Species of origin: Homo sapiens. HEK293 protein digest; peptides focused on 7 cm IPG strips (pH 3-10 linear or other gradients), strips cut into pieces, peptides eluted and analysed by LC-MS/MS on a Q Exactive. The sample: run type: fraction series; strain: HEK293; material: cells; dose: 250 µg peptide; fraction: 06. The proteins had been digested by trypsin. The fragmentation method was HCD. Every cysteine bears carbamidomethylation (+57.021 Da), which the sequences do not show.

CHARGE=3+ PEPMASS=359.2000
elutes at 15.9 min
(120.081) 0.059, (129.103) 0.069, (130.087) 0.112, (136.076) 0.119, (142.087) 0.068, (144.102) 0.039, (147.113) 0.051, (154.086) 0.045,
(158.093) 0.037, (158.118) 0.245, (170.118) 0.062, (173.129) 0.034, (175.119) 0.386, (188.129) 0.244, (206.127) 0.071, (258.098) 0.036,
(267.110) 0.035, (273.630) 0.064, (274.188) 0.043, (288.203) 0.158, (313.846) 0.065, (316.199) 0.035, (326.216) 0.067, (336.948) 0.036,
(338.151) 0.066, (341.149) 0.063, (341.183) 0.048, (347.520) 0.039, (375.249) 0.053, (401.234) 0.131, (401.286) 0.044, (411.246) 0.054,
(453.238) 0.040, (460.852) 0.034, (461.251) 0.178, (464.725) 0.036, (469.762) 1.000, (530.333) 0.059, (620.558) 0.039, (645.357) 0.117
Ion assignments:
158.093 → y1-NH3
175.119 → y1
273.630 → b4^2
288.203 → y2
338.151 → b5^2
401.234 → y6^2
401.286 → y3
461.251 → y7-NH3^2
469.762 → y7^2
530.333 → y4
645.357 → y5
Candidate: HHRDELLR
Confidence: strong, 90%
Molecular formula: C45H74N18O13; Calculated monoisotopic mass: 1074.5683 Da; Mass error: +9.2 ppm; Bond coverage: 7 of 7; Protein match: Ankyrin repeat domain-containing protein 11 (ANKRD11, Q6UB99); Taxon: Homo sapiens; Order taken from the database: none